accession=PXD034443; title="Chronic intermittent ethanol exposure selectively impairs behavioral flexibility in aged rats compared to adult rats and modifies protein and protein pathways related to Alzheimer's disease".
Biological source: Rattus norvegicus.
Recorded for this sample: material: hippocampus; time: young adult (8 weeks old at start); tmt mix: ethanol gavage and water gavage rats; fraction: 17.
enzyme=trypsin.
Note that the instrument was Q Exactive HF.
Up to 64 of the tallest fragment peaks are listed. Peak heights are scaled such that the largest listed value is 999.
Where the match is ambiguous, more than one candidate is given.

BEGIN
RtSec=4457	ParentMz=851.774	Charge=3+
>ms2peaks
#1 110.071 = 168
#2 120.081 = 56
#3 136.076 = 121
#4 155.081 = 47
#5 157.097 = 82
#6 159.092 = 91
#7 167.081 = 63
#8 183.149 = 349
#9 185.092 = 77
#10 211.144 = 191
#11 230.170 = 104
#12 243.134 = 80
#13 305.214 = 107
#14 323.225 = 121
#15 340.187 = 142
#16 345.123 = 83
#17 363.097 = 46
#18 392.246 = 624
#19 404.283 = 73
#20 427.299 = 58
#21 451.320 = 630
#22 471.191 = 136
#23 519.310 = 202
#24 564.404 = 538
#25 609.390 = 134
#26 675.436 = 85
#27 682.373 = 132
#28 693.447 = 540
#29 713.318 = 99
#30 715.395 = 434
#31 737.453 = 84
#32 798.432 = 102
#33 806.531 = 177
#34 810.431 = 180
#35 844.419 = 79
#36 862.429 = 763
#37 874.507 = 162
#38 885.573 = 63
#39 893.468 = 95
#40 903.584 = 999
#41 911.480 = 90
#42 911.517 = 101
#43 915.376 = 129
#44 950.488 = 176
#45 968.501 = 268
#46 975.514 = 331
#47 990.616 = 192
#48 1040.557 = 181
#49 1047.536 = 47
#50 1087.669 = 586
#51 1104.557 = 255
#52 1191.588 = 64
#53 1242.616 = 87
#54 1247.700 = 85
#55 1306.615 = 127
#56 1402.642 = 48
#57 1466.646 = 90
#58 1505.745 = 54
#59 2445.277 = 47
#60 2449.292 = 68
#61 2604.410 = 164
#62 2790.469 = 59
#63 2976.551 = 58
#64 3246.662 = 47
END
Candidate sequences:
1. (tmtpro)-SPPEM(ox)LESDC(cam)PSPLELK(tmtpro) 0.99
Intensity explained: 74%
Fragment assignments:
903.58  y5
862.43  b5
451.32  y1
392.25  b1
1087.67  y7
693.45  y3
564.40  y2
715.40  b4
183.15  int PL-CO
975.51  b6
1104.56  b7
990.62  y6
211.14  int PL
1040.56  b7-CH4SO
806.53  y4
340.19  int PLE
471.19  int PPEM(ox)
1306.62  b9
305.21  whole tag
798.43  b5-CH4SO
911.52  b6-CH4SO
713.32  int PPEM(ox)LE
1466.65  b10
1242.62  b9-CH4SO
675.44  y3-H2O
1247.70  y8
345.12  int C(cam)PS
157.10  int PS-CO
243.13  int LE
844.42  b5-H2O
185.09  int PS
1191.59  b8
167.08  int PS-H2O
885.57  y5-H2O
1402.64  b10-CH4SO
363.10  int SDC(cam)